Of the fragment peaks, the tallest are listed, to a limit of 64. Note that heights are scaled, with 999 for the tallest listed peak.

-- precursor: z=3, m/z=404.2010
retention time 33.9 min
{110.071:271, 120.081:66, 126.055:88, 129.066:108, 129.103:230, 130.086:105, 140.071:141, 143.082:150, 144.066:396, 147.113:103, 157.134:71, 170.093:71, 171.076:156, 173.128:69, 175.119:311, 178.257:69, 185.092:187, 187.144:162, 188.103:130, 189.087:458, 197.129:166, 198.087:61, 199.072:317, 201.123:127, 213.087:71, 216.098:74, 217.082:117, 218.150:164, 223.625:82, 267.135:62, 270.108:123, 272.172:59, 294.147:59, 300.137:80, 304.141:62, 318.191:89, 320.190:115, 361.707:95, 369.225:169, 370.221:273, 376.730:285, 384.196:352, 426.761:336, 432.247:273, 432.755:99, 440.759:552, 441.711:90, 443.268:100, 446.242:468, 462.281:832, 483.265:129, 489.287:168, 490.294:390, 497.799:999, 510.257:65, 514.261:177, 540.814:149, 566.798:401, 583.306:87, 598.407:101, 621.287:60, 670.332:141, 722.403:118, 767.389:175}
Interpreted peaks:
m/z 147.113: y1
m/z 218.150: y2
m/z 446.242: y4
m/z 223.625: y4²⁺
m/z 583.306: y5
m/z 670.332: y6
m/z 767.389: y7
m/z 384.196: y7²⁺
m/z 441.711: y8²⁺
m/z 216.098: b2
m/z 129.103: y1-H2O
m/z 130.086: y1-NH3
m/z 201.123: y2-NH3
m/z 198.087: b2-H2O
m/z 199.072: b2-NH3
m/z 188.103: a2
m/z 300.137: internal PMA
m/z 110.071: immonium H
Best hit: NTIDPSHPMAK
Estimated probability: 99%
Formula: C51H83N15O17S
Precursor mass error: -0.0 ppm
Share of listed intensity explained: 25%
Cleavages seen: 8 of 10
From protein: Alanine--tRNA ligase, cytoplasmic (AARS1, P49588)
Residues: 55-65
Taxon: Homo sapiens
Precursor neutral mass: 1209.581 Da
Residues the ladder does not order: N1-T2, P8-M9

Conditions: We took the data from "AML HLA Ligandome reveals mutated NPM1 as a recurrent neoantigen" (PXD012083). Source organism: Homo sapiens. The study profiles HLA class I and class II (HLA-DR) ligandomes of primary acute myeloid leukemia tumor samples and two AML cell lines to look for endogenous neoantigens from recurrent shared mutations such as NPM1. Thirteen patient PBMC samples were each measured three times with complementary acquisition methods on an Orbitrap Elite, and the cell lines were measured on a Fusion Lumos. Conditions of this sample: clinical group: acute myeloid leukemia; extract: HLA-bound peptides (immunoprecipitation). No protease was added before measurement. Method used for fragmentation: HCD.